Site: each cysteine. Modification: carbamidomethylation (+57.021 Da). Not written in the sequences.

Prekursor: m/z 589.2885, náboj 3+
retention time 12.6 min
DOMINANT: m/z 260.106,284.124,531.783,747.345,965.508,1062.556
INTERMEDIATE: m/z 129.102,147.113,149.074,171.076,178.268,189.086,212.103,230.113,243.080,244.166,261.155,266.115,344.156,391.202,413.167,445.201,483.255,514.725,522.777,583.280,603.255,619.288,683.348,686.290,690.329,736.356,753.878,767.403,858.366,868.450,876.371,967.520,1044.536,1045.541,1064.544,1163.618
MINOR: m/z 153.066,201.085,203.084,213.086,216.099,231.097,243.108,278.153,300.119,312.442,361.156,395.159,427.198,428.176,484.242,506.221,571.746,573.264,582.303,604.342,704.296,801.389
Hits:
1. MQTNQTPPTYNKTNK 99%
Modifications: none
Calculated monoisotopic mass: 1764.8465 Da
Explained intensity: 53%
Peak identities: 129.102 -> y1-H2O, 147.113 -> y1, 212.103 -> internal-QT-H2O, 216.099 -> internal-TN, 230.113 -> internal-QT, 243.080 -> b2-NH3, 243.108 -> internal-NQ, 260.106 -> b2, 261.155 -> y2, 344.156 -> internal-QTN, 361.156 -> b3, 445.201 -> internal-TNQT, 483.255 -> y8(2+), 522.777 -> y9-H2O(2+), 531.783 -> y9(2+), 573.264 -> internal-PPTYN, 582.303 -> y10(2+), 583.280 -> p-H2O(3+), 603.255 -> b5, 604.342 -> y5, 686.290 -> b6-H2O, 704.296 -> b6, 753.878 -> y13(2+), 767.403 -> y6, 868.450 -> y7, 965.508 -> y8, 1044.536 -> y9-H2O, 1045.541 -> y9-NH3, 1062.556 -> y9, 1163.618 -> y10

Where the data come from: The sample was prepared from Mus musculus. The sample: material: brain; time: adult; extract: 80S ribosome (monosome) proteins. Peptides were produced with trypsin as the protease. Mass spectrometer Orbitrap Fusion Lumos, fragmentation HCD.